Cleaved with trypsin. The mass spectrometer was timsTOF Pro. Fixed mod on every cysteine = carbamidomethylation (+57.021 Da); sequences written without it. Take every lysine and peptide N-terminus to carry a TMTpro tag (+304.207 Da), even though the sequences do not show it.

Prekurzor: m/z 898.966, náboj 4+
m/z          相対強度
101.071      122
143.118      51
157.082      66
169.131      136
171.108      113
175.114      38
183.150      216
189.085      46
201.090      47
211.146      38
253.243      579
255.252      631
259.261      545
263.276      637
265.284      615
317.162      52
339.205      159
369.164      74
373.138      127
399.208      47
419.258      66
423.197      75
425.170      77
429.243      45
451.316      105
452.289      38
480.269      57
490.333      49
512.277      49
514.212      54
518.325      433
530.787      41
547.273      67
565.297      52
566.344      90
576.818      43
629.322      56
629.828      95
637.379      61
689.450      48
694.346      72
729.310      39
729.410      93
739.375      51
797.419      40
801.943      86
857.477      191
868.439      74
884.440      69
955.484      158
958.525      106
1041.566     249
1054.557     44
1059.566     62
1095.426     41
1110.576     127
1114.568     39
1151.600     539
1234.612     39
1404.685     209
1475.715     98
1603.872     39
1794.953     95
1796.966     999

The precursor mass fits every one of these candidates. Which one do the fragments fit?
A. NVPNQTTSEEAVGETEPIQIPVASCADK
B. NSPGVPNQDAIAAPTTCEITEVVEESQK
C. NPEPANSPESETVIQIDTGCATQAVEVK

A
A count of matched b and y ions gives 18 for A, 3 for B and 2 for C.

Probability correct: 0.99
Identified fragments: 101.071 -> Imm-Q; 399.208 -> y4++; 419.258 -> b1; 451.316 -> y1; 490.333 -> a2; 518.325 -> b2; 566.344 -> y2; 637.379 -> y3; 729.410 -> b4; 797.419 -> y4; 801.943 -> y12++; 857.477 -> b5; 884.440 -> y5; 955.484 -> y6; 958.525 -> b6; 1041.566 -> b7-H2O; 1054.557 -> y7; 1059.566 -> b7; 1151.600 -> y8; 1404.685 -> b10; 1475.715 -> b11